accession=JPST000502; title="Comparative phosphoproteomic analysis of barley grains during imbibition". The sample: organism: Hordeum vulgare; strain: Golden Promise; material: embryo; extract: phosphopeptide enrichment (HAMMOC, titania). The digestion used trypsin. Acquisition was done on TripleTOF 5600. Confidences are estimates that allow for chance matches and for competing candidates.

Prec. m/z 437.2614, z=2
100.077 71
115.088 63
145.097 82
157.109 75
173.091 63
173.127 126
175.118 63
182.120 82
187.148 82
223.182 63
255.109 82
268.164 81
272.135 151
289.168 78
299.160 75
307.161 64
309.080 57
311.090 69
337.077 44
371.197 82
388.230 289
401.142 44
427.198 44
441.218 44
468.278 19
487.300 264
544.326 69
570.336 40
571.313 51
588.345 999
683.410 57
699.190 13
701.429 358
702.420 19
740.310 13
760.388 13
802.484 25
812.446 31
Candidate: ATITVVNR
Estimated probability: 99%
Other possibilities: none in contention
PTMs: none
Elemental formula: C37H68N12O12
Error: +0.3 ppm
Intensity explained: 68%
Cleavages seen: 6 of 7
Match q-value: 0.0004
Measured neutral mass: 872.508 Da
Cleavage: one end was not made by the enzyme
Residues whose order the peaks leave open: V6-N7
Ion assignments: 175.118 -> y1 +R; 388.230 -> y3 +VN; 487.300 -> y4 +V; 588.345 -> y5 +T; 701.429 -> y6 +I; 802.484 -> y7 +T; 173.091 -> b2 +AT; 157.109 -> y1-H2O; 272.135 -> y2-NH3; 371.197 -> y3-NH3; 570.336 -> y5-H2O; 571.313 -> y5-NH3; 683.410 -> y6-H2O; 268.164 -> b3-H2O; 468.278 -> b5-H2O; 145.097 -> a2